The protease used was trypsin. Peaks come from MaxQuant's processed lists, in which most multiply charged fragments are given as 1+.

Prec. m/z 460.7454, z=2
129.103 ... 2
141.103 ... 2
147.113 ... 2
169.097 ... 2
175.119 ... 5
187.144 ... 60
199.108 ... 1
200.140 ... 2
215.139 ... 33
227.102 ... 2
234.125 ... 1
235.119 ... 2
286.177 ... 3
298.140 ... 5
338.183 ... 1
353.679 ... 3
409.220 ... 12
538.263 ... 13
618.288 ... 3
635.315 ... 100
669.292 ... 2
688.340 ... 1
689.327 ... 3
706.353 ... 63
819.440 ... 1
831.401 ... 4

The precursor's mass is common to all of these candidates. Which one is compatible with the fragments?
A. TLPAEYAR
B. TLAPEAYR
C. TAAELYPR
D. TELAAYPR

B, sequence TLAPEAYR. Matched b and y ions stand at 7 for A, 10 for B, 2 for C and 2 for D.

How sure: 0.99
Peak identities: internal-AP-CO 141.103, internal-AP 169.097, y1 175.119, a2 187.144, internal-PE-CO 199.108, b2 215.139, internal-PE 227.102, b3 286.177, internal-APE 298.140, y2 338.183, y6++ 353.679, y3 409.220, y4 538.263, y5-NH3 618.288, y5 635.315, y6-H2O 688.340, y6-NH3 689.327, y6 706.353, y7 819.440